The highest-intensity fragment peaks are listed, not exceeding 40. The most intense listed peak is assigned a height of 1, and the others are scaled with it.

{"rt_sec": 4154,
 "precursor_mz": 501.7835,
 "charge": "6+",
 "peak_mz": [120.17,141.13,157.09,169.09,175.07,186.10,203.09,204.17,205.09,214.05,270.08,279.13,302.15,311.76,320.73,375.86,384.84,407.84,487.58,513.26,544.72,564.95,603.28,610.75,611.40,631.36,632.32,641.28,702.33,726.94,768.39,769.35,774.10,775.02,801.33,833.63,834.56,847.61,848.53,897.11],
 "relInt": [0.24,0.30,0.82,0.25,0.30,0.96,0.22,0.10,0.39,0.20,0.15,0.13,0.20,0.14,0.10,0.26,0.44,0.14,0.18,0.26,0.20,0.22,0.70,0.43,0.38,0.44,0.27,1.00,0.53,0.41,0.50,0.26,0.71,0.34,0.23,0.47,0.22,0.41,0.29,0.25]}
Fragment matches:
- y5, 631.36
- y6, 768.39
- y6^2, 384.84
- b2, 214.05
- b10^2, 544.72
- b15^2, 833.63
- y4-NH3, 513.26
- a2, 186.10
- imm(F), 120.17
- y6 isotope, 769.35
Match: NVTMPAVFRAPIRPDIVNFVHTNLRK
Confidence: 90%
Lower-ranked matches: none
Molecular formula: C136H221N41O34S | Theoretical neutral mass: 3004.6545 Da | Precursor mass error: +0.9 ppm | Bonds covered: 5 of 25 | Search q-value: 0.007 | From protein: Large ribosomal subunit protein uL4A (rpl4-a, P08429) | Location: 25-50 | Measured neutral mass: 3004.657 Da | Residues whose order the peaks leave open: N1-V2, T3-A10, P11-D15, I16-V20, T22-K26

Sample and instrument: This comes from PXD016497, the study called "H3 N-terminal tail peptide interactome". Sample: Xenopus laevis. The sample: material: egg extract; extract: biotinylated H3.3 N-terminal tail peptide pull-down, streptavidin beads. The enzyme used for digestion was trypsin. Recorded with HCD fragmentation (instrument: Orbitrap Fusion). Fragment m/z values are accurate only to about 0.5.